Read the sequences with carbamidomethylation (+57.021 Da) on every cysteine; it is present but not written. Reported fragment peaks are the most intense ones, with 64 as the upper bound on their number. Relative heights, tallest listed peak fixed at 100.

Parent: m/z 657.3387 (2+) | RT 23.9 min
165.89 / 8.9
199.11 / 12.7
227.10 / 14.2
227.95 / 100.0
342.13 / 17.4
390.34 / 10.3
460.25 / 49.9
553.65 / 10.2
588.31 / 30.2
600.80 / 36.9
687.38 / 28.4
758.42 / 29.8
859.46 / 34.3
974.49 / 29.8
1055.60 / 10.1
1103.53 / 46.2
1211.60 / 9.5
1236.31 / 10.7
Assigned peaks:
460.25 y4
1103.53 y10
600.80 y11(2+)
859.46 y8
588.31 y5
758.42 y7
974.49 y9
687.38 y6
342.13 internal PED
227.10 internal PE
199.11 internal PE-CO
ID: LPEDTAVQPSTR
Match probability: 99%
Mods: none; Molecular formula: C55H92N16O21; Cleavages seen: 8 of 11

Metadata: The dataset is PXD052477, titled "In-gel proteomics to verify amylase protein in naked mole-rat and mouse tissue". Species listed for the study: Mus musculus and Heterocephalus glaber. Sample details: extract: in-gel tryptic digest. The enzyme used for digestion was trypsin. For these measurements the instrument was Orbitrap Exploris 480 and fragmentation was done by HCD.